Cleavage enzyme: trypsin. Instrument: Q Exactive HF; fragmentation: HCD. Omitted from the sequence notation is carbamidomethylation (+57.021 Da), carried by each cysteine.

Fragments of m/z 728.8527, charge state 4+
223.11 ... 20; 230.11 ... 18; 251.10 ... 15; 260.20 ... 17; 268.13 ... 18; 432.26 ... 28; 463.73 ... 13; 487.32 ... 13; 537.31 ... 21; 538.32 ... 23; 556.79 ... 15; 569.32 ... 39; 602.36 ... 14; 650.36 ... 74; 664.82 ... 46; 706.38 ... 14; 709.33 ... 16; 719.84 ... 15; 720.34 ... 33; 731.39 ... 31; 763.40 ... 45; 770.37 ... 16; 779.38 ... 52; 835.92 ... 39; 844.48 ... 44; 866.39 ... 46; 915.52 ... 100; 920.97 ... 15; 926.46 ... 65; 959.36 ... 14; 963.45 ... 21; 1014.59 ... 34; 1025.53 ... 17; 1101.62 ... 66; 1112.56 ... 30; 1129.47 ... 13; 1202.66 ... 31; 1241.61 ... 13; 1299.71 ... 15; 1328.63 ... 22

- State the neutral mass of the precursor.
  Multiplying (m/z − 1.00728) by 4 gives a neutral mass of 2911.382 Da.

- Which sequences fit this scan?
  YSYGNTDTGLGILTQSESVYGHHSGIR, 0.99

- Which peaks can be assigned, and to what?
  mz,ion
432.26,y4
569.32,y5
706.38,y6
763.40,y7
926.46,y8
463.73,y8^2
1025.53,y9
1112.56,y10
556.79,y10^2
1241.61,y11
1328.63,y12
664.82,y12^2
779.38,y14^2
835.92,y15^2
920.97,y17^2
251.10,b2
959.36,b9
1129.47,b11
719.84,y13-18^2
720.34,y13-17^2
770.37,y14-18^2
223.11,a2
230.11,internal TQ